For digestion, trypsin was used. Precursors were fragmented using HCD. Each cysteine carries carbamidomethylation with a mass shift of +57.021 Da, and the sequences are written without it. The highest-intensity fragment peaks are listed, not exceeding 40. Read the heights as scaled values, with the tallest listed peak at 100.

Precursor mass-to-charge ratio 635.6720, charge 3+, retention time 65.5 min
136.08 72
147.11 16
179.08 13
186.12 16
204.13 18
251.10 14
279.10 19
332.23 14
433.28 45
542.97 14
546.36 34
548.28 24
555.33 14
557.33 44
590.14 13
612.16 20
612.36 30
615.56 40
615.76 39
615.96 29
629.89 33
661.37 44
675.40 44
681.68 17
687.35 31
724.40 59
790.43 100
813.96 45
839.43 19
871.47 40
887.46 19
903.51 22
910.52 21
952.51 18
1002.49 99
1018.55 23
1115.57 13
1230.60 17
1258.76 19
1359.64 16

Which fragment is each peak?
147.11: y1 +K, 332.23: y3 +GK, 433.28: y4 +T, 546.36: y5 +I, 675.40: y6 +E, 790.43: y7 +D, 903.51: y8 +L, 1018.55: y9 +D, 813.96: y14²⁺, 542.97: y14³⁺, 871.47: y15²⁺ +D, 279.10: b2 +YD, 548.28: b4 +IR, 661.37: b5 +I, 887.46: b7 +PE, 1002.49: b8 +D, 1115.57: b9 +L, 1230.60: b10 +D, 1359.64: b11 +E, 251.10: a2, 186.12: int GK, 136.08: imm(Y)

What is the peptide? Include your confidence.
YDIRIPEDLDEITGKK (98%)